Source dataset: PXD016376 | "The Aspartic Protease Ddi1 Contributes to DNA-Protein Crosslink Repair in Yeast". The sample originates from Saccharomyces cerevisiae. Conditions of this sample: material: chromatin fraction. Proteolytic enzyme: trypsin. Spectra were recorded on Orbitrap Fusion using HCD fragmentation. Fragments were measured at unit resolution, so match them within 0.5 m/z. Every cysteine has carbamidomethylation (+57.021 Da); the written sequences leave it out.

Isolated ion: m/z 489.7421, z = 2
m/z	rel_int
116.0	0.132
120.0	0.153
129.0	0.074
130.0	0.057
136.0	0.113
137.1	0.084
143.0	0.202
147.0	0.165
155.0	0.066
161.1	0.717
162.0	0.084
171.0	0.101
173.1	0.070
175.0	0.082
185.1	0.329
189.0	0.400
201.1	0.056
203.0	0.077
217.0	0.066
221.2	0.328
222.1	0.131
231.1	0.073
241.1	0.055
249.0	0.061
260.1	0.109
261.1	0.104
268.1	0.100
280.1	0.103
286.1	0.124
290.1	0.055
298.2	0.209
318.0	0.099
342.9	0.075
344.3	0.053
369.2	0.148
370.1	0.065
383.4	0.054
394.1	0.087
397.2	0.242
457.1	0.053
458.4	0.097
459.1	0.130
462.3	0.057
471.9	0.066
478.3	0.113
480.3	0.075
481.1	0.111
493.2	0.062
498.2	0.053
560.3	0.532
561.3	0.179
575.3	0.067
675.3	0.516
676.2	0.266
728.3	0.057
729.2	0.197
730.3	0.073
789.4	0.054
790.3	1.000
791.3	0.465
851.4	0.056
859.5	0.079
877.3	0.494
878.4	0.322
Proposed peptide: TSDDYVLR(+10.01)
How sure: high
Modifications: a heavy SILAC label on R8
Elemental formula: C35[13C]6H65N7[15N]4O16
Calculated mass: 977.4693 Da
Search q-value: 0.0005
Observed mass: 977.470 Da
Fragment matches:
- imm. Y, 136.0
- a2+, 161.1
- b2-H2O+, 171.0
- y1+, 185.1
- b2+, 189.0
- y2-H2O+, 280.1
- b3-H2O+, 286.1
- y2+, 298.2
- y3+, 397.2
- y4+, 560.3
- y4+ isotope, 561.3
- y5+, 675.3
- y5+ isotope, 676.2
- y6+, 790.3
- y6+ isotope, 791.3
- y7-H2O+, 859.5
- y7+, 877.3
- y7+ isotope, 878.4